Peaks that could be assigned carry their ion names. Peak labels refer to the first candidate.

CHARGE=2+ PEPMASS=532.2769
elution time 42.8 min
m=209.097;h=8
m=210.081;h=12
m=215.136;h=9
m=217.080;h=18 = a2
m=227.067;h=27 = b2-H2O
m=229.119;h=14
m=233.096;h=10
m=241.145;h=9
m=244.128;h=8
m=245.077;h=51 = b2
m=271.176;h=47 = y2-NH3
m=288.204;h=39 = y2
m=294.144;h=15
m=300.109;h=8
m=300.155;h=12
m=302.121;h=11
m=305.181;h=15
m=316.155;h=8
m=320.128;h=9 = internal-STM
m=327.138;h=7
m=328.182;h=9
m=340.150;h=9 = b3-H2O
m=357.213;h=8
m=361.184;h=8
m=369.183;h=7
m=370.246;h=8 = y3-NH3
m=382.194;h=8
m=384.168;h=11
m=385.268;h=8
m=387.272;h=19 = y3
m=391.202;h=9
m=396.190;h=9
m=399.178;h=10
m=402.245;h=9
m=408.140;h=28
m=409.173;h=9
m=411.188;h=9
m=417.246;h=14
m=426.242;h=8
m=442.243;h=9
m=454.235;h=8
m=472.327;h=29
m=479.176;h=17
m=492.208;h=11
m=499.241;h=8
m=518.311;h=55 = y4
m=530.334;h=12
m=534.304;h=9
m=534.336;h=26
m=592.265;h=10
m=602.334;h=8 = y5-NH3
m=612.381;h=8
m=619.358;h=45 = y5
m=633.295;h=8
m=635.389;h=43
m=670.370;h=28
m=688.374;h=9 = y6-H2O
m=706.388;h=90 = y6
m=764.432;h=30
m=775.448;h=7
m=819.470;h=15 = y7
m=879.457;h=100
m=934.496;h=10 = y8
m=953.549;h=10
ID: EDLSTMVIR (0.99)
Mods: none
Molecular formula: C44H78N12O16S
Calculated mass: 1062.5379 Da
Matched intensity: 40%
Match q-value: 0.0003
Observed mass: 1062.539 Da
Likely also present: AIDEYAILR, 2+, precursor 532.29. Ions: b3 300.155, b5 592.265, y5 635.389, y6 764.432, y7 879.457

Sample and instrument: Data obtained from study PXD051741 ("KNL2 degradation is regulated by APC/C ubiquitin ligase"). Sample organism: Arabidopsis thaliana. Digestion of the proteins employed trypsin. Spectrometer: maXis.